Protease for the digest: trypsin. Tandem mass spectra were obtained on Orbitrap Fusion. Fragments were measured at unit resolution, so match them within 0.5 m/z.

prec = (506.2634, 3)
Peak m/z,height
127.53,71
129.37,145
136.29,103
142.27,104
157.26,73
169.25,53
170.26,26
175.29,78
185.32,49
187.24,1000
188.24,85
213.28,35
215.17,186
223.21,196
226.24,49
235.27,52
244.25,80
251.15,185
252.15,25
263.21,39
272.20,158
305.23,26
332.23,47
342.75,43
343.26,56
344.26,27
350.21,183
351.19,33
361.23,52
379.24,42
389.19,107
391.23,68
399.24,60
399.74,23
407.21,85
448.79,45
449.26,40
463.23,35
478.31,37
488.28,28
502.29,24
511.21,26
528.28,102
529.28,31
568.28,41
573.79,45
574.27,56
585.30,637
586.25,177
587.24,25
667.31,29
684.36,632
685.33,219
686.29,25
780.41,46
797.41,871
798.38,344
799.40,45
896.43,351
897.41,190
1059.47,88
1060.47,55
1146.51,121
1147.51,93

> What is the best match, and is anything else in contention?
DVGVSYVIVGHSER
ID confidence: 99%

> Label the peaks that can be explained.
y1 = 175.29 | y3 = 391.23 | y4 = 528.28 | y5 = 585.30 | y6 = 684.36 | y6++ = 342.75 | y7 = 797.41 | y7++ = 399.24 | y8 = 896.43 | y8++ = 448.79 | y9 = 1059.47 | y10 = 1146.51 | y10++ = 573.79 | b2 = 215.17 | b3 = 272.20 | y4-NH3 = 511.21 | y5-NH3 = 568.28 | y6-NH3 = 667.31 | a2 = 187.24 | a3 = 244.25 | imm. Y = 136.29 | y4 iso1 = 529.28 | y5 iso1 = 586.25 | y6 iso1 = 685.33 | y7 iso1 = 798.38 | y8 iso1 = 897.41 | y9 iso1 = 1060.47 | y10 iso1 = 1147.51

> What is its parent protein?
Triosephosphate isomerase (tpiA, Q115Y7), residues 86 to 99.

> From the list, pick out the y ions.
y1, y3, y4, y5, y6, y7, y8, y9 and y10.